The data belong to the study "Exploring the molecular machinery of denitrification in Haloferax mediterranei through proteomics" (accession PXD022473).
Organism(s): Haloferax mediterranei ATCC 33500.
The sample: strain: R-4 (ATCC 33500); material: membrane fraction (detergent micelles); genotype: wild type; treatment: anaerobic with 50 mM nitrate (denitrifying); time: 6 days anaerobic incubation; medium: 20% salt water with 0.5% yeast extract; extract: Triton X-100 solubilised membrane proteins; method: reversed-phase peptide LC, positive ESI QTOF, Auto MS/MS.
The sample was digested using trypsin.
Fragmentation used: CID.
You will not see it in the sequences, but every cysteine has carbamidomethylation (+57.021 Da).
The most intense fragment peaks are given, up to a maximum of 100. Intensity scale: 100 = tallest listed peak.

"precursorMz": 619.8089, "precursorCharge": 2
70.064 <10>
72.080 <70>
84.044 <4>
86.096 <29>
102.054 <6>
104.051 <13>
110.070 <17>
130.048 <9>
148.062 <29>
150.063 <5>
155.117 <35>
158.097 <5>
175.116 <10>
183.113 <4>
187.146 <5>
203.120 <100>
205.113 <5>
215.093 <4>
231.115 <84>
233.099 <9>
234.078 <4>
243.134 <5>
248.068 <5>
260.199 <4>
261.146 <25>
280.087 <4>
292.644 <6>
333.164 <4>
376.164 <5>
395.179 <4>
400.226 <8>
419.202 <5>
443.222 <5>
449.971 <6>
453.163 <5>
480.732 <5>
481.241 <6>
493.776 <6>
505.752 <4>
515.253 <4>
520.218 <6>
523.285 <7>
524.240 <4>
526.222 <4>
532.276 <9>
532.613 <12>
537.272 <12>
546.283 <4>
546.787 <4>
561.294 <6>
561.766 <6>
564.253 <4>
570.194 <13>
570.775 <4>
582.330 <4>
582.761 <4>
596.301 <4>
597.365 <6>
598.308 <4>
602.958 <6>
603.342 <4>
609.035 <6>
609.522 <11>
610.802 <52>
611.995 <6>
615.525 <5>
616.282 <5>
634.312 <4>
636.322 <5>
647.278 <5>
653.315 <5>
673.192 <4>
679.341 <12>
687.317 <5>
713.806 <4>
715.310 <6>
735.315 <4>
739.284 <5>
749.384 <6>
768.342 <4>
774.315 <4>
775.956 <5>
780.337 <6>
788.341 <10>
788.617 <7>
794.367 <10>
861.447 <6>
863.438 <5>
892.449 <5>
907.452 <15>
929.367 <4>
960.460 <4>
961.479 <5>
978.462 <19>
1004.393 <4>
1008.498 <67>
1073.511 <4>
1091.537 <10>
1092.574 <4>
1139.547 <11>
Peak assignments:
72.080 → V immonium
84.044 → E-H2O immonium
86.096 → L/I immonium
102.054 → E immonium
104.051 → M immonium
130.048 → y1-H2O+
148.062 → y1+
203.120 → a2+
231.115 → b2+
243.134 → y2-H2O+
261.146 → y2+
376.164 → y3+
419.202 → int. DRF
480.732 → b8-H2O++
537.272 → b9-H2O++
546.283 → b9++
546.787 → b9++ 13C
561.766 → y9-NH3++
610.802 → p-H2O++
679.341 → y5+
794.367 → y6+
863.438 → b7+
907.452 → y7+
960.460 → b8-H2O+
978.462 → b8+
1008.498 → y8+
1091.537 → b9+
1139.547 → y9+
Proposed sequence: VMTLDRFDLE, probability 99%
Molecular formula: C54H87N13O18S | Precursor mass error: +1.6 ppm | Share of listed intensity explained: 59% | Bonds covered: 8 of 9 | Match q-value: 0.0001 | Protein's organism: Haloferax mediterranei | Observed mass: 1237.603 Da